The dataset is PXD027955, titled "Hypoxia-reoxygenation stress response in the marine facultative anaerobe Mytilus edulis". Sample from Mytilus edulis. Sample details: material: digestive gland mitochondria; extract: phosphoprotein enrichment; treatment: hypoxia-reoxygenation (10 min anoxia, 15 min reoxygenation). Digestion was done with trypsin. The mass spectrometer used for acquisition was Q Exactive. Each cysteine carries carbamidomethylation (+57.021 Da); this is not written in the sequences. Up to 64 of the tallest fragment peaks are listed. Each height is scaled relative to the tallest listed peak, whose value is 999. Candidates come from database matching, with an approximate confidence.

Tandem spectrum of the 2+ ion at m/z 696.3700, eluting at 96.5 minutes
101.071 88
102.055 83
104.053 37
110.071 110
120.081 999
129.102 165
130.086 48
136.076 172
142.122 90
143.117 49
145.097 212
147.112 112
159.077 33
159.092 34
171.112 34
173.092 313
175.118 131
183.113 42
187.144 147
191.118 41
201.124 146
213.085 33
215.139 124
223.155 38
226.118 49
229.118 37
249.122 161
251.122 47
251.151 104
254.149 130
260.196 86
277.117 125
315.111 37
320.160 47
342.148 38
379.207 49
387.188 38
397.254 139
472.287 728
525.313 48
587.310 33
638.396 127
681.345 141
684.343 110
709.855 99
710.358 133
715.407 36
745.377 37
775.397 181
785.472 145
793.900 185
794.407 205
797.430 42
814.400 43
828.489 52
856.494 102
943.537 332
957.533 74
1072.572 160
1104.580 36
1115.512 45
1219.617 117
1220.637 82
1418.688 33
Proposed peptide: TAFESAFLQHIK
Assignment confidence: secure
Next best: none in contention
Explained intensity: 44%
Neutral mass: 1390.725 Da
Specificity: one end was not made by the enzyme
Order not shown by the fragments: T1-A2
What each peak is:
120.08: F immonium
943.54: y8
173.09: b2
145.10: a2
129.10: y1-18
1072.57: y9
785.47: y6
397.25: y3
638.40: y5
147.11: y1
110.07: H immonium
856.49: y7
101.07: Q immonium
260.20: y2
102.06: E immonium
379.21: int LQH
130.09: y1-17
525.31: y4
320.16: b3
1115.51: b10-17